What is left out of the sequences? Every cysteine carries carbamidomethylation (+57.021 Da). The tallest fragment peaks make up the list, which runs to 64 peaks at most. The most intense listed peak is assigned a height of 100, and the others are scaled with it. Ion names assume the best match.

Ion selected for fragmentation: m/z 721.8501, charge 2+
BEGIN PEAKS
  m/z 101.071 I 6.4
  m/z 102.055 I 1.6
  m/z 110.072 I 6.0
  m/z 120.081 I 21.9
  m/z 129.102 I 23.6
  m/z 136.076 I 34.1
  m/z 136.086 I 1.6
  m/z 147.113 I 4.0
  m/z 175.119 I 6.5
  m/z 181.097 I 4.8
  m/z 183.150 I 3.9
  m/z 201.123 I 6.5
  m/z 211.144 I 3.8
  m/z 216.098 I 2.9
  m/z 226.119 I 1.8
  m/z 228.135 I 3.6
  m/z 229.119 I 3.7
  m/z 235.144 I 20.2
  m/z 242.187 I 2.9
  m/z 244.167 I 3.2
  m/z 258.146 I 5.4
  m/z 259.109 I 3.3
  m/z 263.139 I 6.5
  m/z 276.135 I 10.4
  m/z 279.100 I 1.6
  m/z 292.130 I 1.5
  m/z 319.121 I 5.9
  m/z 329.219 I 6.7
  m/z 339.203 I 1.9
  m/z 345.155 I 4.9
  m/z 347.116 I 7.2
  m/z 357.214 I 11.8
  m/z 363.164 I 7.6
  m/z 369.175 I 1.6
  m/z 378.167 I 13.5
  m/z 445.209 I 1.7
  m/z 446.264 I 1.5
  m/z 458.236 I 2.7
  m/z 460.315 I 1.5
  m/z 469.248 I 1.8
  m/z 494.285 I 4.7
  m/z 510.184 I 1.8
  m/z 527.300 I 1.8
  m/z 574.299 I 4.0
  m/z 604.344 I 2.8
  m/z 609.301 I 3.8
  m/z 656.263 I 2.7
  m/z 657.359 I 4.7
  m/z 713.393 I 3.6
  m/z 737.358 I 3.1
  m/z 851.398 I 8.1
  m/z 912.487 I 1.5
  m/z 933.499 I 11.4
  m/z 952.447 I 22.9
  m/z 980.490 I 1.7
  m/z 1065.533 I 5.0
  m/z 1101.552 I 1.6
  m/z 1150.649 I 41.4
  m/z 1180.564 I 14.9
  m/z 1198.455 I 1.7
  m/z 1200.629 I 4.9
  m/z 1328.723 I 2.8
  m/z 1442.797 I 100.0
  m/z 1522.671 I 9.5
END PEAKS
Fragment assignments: {"175.12": "y1+", "609.30": "y5+", "737.36": "y6+", "851.40": "y7+", "952.45": "y8+", "1065.53": "y9+", "1180.56": "y10+", "263.14": "b2+", "378.17": "b3+", "235.14": "a2+", "101.07": "imm(Q)", "120.08": "imm(F)", "136.08": "imm(Y)"}
Leading candidate: VYDITNQDTFAR
Est. probability: 99%
Formula: C63H95N17O22 | Protein: small monomeric GTPase (NEMVEDRAFT_v1g158216, A7RG79) | Residues: 100-111 | Order taken from the database: V1-Y2, D8-A11

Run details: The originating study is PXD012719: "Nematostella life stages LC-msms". Taxon: Nematostella vectensis. Proteins were subjected to digestion with trypsin. The instrument was Q Exactive. Processing: isotope clusters collapsed and converted to charge 1; other peaks left as measured.